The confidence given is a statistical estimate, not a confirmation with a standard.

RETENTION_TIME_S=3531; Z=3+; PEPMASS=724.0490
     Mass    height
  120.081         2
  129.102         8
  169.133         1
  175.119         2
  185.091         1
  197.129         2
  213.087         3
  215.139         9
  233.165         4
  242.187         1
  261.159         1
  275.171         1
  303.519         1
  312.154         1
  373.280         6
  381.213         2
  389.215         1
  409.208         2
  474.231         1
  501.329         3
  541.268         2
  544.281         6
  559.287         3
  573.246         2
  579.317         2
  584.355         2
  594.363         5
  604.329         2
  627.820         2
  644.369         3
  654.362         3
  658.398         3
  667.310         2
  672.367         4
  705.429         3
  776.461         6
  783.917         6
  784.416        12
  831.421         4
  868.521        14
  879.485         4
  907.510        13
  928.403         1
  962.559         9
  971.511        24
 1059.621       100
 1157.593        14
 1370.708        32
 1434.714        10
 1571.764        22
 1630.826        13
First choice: TLLPDPVYNSVSVHM[+15.9949]LVNR [high]
Modified residues: oxidation on M15 | Chemical formula: C96H156N26O29S | Calculated monoisotopic mass: 2169.1252 Da | Explained intensity: 34% | Bond coverage: 6 of 18 | Source protein: Small ribosomal subunit protein uS7c (rps7, P48267) | Residues whose order the peaks leave open: T1-L2, L3-D5, P6-V7, Y8-N9, S10-V11, S12-N18
Identified fragments: y1 = 175.12, b2-H2O = 197.13, b2 = 215.14, internal DPV = 312.15, internal PDPV = 409.21, internal PVYN = 474.23, y10++ = 579.32, y5-CH4SO = 584.36, y11-NH3++ = 627.82, y8-CH4SO = 907.51, y8 = 971.51, y10 = 1157.59, y12-CH4SO = 1370.71, y12 = 1434.71, y14 = 1630.83

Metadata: The sample comes from Chlamydomonas reinhardtii. Recorded for this sample: material: cells, membrane-enriched pellet; treatment: control (UV-B blocked); time: 16 h; medium: High Salt Medium. enzyme=trypsin. The spectra were recorded on Q Exactive HF.